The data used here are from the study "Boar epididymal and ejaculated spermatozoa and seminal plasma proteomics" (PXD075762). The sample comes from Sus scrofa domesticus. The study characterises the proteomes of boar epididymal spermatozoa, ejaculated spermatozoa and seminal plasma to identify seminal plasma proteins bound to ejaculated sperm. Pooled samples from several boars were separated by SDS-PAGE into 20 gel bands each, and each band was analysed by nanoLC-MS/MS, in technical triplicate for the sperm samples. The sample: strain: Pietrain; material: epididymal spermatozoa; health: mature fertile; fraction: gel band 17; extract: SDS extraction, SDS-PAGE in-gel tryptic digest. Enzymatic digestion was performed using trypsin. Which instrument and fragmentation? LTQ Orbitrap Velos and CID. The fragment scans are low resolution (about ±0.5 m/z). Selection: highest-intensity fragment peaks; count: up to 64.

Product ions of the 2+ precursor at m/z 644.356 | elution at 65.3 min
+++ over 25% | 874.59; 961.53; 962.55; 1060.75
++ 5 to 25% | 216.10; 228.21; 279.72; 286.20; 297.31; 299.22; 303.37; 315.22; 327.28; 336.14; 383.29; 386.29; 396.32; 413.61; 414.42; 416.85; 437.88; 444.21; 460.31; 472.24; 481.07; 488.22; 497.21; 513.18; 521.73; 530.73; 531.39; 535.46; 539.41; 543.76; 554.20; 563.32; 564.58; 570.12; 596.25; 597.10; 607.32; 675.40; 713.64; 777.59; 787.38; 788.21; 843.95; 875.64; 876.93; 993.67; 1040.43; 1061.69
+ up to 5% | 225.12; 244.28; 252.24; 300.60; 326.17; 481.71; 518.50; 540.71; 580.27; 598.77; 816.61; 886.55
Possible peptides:
- AGVVSPVDFLQR - almost certain, 99%
Elemental formula: C58H94N16O17; Calculated mass: 1286.6983 Da; Intensity explained: 51%; Bonds covered: 6 of 11; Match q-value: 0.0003; Order not fixed by the main ion series: A1-V3, V7-D8, F9-L10, Q11-R12
Fragment annotation: 228.21: b3, 286.20: y2-NH3, 299.22: a4, 303.37: y2, 327.28: b4, 386.29: a5, 396.32: b5-H2O, 414.42: b5, 437.88: y7++, 563.32: y4, 777.59: y6, 874.59: y7, 875.64: y7 M+1, 961.53: y8, 962.55: y8 M+1, 1060.75: y9